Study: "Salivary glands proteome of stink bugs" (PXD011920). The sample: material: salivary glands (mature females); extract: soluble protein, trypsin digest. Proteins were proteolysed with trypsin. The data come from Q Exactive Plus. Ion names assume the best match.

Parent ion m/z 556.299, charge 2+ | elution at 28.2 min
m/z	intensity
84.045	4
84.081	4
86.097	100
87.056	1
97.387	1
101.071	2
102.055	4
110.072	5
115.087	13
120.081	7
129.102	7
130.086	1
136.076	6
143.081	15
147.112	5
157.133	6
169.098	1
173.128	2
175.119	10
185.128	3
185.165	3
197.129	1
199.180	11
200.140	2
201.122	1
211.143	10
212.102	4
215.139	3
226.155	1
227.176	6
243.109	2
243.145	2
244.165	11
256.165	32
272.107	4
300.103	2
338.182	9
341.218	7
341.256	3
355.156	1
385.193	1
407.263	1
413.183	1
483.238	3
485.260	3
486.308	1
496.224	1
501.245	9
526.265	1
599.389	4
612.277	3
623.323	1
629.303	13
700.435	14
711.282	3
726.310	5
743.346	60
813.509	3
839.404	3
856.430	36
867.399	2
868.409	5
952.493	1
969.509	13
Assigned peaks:
y1 +R	175.12
y2 +Y	338.18
y3 +Y	501.25
y4 +Q	629.30
y5 +N	743.35
y6 +L	856.43
y7 +L	969.51
y7²⁺	485.26
b2 +AA	143.08
b3 +L	256.17
y3-H2O	483.24
y4-NH3	612.28
y6-NH3	839.40
y7-NH3	952.49
a2	115.09
internal AL-CO	157.13
internal AL	185.13
internal LL-CO	199.18
internal LL	227.18
internal NQ	243.11
internal LLN	341.22
imm Q-NH3	84.05
imm L/I	86.10
imm N	87.06
imm Q	101.07
imm Y	136.08
First choice: AALLNQYYR (very strong)
Formula: C51H78N14O14 | Share of listed intensity explained: 74% | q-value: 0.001 | Observed mass: 1110.583 Da | Order not shown by the fragments: none